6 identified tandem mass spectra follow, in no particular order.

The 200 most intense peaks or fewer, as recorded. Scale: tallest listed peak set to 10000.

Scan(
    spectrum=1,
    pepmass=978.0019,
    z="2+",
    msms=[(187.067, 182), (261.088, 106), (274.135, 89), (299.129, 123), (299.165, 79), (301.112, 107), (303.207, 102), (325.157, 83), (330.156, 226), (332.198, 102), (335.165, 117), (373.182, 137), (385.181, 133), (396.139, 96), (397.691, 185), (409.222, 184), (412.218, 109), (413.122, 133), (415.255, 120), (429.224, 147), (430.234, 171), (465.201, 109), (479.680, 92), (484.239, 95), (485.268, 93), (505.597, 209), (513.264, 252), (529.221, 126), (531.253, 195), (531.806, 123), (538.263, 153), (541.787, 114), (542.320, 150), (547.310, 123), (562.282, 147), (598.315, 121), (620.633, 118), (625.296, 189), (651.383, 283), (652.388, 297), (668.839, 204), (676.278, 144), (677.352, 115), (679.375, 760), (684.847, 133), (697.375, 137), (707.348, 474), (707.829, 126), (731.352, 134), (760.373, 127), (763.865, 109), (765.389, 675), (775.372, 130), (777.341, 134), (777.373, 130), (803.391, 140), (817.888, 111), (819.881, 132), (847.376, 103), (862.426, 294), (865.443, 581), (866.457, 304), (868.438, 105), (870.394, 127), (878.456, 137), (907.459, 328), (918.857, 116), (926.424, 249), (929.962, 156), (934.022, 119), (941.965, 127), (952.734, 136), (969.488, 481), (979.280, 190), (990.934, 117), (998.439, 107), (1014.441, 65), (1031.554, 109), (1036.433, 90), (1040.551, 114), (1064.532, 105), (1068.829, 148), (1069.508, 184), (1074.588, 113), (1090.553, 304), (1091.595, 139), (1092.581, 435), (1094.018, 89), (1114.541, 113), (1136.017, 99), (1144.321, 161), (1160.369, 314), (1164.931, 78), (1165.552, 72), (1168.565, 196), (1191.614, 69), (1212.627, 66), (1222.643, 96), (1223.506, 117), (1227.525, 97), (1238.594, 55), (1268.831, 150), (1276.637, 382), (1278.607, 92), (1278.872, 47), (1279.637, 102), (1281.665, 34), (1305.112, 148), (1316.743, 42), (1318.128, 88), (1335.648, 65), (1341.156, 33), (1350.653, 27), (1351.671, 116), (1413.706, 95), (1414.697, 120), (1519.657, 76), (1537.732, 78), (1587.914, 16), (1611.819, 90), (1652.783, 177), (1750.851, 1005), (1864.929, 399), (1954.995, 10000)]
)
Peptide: VITDIHWLPDSFEINR [90%]
Theoretical neutral mass: 1953.9949 Da
Protein: Dynein axonemal intermediate chain 3 (Dnai3, B2RY71)
Fragment annotation:
542.32	b(5)
651.38	a(6)
679.38	b(6)
707.35	y(11)++
765.39	y(6)
777.37	b(13)++
865.44	b(7)
969.49	precursor-NH3++
1090.55	y(9)
1276.64	y(10)
1413.71	y(11)
1955.00	precursor

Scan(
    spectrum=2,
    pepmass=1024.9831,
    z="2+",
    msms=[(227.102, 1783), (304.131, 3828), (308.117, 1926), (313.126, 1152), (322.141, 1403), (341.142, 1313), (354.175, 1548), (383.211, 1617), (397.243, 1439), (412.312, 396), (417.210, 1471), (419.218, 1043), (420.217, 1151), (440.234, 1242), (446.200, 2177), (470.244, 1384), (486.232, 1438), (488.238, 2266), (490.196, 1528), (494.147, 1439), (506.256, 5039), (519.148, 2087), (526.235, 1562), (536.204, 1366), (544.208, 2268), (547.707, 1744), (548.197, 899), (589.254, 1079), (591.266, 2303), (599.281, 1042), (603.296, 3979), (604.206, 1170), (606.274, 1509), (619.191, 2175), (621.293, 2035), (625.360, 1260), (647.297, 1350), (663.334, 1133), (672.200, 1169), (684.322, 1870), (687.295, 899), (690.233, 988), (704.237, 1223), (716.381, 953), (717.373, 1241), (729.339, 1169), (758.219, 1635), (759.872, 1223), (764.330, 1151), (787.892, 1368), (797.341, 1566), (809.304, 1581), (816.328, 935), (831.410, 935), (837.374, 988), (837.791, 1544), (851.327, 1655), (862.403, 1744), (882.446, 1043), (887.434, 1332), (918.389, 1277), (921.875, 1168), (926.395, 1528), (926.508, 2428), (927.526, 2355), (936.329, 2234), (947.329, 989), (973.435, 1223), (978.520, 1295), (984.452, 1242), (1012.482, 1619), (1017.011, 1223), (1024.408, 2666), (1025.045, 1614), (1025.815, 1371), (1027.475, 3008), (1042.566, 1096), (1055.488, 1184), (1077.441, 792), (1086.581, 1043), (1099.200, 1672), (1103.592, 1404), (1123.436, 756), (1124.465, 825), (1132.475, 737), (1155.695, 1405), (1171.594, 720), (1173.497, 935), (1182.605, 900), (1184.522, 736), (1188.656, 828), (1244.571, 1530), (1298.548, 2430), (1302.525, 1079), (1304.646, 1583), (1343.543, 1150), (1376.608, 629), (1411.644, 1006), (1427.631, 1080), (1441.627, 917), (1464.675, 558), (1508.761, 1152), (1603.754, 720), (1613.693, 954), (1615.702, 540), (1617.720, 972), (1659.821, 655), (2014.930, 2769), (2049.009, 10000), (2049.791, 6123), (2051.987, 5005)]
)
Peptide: GYTLADEEEDPLIYQHR [90%]
Theoretical neutral mass: 2047.9487 Da
Protein: Serine/threonine-protein kinase mTOR (Mtor, Q9JLN9)
Fragment annotation:
304.13	b(3)-H2O
322.14	b(3)
417.21	b(4)-H2O
440.23	y(3)
506.26	b(5)
603.30	y(4)
621.29	b(6)
716.38	y(5)
926.51	y(7)
1123.44	b(10)
1411.64	y(11)-NH3

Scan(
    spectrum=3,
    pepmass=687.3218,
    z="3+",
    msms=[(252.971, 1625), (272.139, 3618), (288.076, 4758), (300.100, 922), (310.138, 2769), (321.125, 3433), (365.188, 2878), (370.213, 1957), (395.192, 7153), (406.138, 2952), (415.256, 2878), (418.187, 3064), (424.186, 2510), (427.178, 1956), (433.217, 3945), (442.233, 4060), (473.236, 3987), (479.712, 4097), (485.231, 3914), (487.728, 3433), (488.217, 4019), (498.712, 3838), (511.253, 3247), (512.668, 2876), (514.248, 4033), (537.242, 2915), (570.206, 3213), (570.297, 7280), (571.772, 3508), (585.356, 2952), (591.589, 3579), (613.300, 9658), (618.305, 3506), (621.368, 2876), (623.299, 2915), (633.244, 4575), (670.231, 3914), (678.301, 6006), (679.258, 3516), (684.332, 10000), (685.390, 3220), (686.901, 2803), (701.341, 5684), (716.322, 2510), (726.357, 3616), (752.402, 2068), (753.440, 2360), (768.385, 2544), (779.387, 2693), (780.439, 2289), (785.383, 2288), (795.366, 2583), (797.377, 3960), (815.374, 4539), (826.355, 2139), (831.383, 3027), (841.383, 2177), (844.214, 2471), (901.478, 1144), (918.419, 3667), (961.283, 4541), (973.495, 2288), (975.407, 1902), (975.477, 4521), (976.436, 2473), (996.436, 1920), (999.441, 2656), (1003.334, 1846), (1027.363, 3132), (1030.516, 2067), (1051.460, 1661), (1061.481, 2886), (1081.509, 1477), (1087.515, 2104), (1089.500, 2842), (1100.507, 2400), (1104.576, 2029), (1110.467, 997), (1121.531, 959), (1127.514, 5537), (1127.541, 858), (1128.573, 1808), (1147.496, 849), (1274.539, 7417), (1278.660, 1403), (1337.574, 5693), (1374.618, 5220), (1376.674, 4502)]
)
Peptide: AFTHGVAM(+15.99)SGGGGVNMASHQK [90%]
Theoretical neutral mass: 2058.9364 Da
Protein: Gamma-adducin (Add3, Q9QYB5)
Fragment annotation:
488.22	b(10)++
514.25	b(5)
570.30	y(5)
571.77	y(12)++
613.30	b(6)
623.30	b(14)++
701.34	y(6)
797.38	y(7)-H2O
815.37	y(7)
831.38	b(8)
918.42	b(9)
1061.48	a(12)
1089.50	b(12)

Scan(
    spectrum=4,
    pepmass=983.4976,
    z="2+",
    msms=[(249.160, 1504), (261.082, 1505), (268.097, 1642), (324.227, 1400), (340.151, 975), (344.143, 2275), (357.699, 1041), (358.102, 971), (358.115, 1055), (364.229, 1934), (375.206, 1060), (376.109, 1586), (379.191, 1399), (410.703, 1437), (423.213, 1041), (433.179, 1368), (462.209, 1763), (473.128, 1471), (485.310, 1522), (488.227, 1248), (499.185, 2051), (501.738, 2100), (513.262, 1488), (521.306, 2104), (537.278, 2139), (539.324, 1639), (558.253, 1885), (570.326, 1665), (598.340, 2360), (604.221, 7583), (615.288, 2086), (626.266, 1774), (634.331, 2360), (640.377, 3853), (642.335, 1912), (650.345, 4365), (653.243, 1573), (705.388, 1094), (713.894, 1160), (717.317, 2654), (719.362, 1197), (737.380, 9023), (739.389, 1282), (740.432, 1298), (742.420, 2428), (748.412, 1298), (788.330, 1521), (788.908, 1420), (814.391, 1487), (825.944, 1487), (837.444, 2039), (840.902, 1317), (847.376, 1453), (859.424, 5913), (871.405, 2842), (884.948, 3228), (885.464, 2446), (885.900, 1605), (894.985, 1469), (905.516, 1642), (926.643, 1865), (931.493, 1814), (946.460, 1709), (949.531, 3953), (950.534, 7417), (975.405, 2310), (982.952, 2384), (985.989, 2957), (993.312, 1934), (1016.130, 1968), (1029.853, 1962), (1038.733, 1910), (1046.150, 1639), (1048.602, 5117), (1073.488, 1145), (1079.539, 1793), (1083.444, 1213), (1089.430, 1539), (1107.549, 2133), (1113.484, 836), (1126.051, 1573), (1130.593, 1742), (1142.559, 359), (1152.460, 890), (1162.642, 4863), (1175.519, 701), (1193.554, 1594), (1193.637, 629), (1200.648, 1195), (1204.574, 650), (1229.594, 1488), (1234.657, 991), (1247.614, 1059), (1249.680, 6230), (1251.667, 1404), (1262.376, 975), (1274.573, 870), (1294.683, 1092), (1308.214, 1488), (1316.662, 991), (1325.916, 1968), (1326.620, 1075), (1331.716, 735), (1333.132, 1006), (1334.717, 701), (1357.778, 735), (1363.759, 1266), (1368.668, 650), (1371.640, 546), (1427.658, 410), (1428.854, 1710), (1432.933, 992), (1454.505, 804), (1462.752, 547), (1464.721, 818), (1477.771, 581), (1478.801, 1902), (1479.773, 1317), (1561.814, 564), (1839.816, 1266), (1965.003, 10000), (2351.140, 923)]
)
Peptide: MEDIDISNVLVSEQFVK [99%]
Theoretical neutral mass: 1964.9765 Da
Protein: Leucine rich repeat containing 74A (Lrrc74a, A0A1Y7VMD6)
Fragment annotation:
344.14	int DID
358.10	b(3)-H2O
376.11	b(3)
521.31	y(4)
604.22	b(5)
650.35	y(5)
717.32	b(6)
719.36	y(6)-H2O
737.38	y(6)
739.39	y(13)++
949.53	y(8)
1048.60	y(9)
1162.64	y(10)
1229.59	b(11)
1249.68	y(11)
1316.66	b(12)
1427.66	b(13)-H2O
1477.77	y(13)

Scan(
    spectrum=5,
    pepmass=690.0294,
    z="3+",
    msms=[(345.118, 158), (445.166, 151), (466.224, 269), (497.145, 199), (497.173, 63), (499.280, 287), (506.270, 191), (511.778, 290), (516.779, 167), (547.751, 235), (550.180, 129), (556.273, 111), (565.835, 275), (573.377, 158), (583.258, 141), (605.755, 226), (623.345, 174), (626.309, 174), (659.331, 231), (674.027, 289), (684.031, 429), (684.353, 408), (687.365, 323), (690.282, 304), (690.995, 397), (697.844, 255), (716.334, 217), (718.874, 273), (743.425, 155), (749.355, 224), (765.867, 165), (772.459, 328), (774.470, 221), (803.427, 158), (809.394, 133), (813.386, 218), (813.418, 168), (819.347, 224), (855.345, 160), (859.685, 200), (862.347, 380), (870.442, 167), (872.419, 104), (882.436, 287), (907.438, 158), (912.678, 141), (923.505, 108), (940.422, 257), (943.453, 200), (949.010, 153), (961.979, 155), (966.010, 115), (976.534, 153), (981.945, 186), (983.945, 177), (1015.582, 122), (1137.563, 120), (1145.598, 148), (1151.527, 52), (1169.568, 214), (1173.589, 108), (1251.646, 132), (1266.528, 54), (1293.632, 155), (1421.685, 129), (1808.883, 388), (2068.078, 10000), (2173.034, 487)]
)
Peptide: HSNLMLEDLDKAQEAILK [90%]
Theoretical neutral mass: 2067.0670 Da
Protein: Band 4.1-like protein 2 (Epb41l2, O70318)
Fragment annotation:
499.28	y(9)-H2O++
583.26	b(5)
684.03	precursor-H2O+++
684.35	precursor-NH3+++
743.43	y(13)++
772.46	y(7)
940.42	b(8)
966.01	y(17)++
1015.58	y(9)
1151.53	b(10)-NH3
1808.88	b(16)
2068.08	precursor

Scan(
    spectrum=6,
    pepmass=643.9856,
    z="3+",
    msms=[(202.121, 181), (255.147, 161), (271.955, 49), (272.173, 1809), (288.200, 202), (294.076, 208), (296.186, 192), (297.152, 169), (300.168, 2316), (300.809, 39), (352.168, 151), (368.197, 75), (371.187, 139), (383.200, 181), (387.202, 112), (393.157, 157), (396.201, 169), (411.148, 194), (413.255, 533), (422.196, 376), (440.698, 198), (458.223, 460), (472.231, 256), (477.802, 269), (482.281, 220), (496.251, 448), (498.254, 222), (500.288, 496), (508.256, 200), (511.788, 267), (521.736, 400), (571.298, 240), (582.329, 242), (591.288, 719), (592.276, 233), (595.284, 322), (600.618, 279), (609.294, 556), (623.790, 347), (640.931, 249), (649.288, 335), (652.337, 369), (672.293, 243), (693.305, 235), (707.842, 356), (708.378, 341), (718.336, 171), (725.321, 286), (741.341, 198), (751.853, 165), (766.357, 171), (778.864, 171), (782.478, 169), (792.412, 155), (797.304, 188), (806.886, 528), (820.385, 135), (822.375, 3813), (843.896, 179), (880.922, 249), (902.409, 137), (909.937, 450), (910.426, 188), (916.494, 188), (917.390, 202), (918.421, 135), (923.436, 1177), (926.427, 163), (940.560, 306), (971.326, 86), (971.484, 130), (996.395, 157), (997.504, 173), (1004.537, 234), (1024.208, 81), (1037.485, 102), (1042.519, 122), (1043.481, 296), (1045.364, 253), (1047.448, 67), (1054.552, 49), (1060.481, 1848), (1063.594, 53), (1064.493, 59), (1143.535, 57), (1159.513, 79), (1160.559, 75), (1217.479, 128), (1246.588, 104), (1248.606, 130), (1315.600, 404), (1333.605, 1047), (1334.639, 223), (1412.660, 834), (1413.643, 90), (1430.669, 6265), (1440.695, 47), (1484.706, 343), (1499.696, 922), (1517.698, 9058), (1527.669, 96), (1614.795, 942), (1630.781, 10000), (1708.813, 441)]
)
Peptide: LWISPSSVHTPNDAYSR [99%]
Theoretical neutral mass: 1928.9381 Da
Protein: Prostate and testis expressed 7 (Pate7, E9Q4V7)
Fragment annotation:
272.17	a(2)
300.17	b(2)
387.20	int WIS
413.26	b(3)
482.28	b(4)-H2O
496.25	y(4)
500.29	b(4)
521.74	y(9)-H2O++
623.79	y(11)++
725.32	y(6)
806.89	y(15)-H2O++
822.38	y(7)
1060.48	y(9)
1246.59	y(11)
1315.60	y(12)-H2O
1333.61	y(12)
1412.66	y(13)-H2O
1413.64	y(13)-NH3
1430.67	y(13)
1499.70	y(14)-H2O
1517.70	y(14)
1630.78	y(15)

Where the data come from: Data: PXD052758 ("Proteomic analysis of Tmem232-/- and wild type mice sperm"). Sample: Mus musculus. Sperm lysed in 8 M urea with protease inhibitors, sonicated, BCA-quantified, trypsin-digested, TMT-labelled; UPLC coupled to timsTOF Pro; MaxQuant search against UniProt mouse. Digestion protease: trypsin. The instrument used was timsTOF Pro. The software merged each recognised isotope cluster into one peak at charge 1.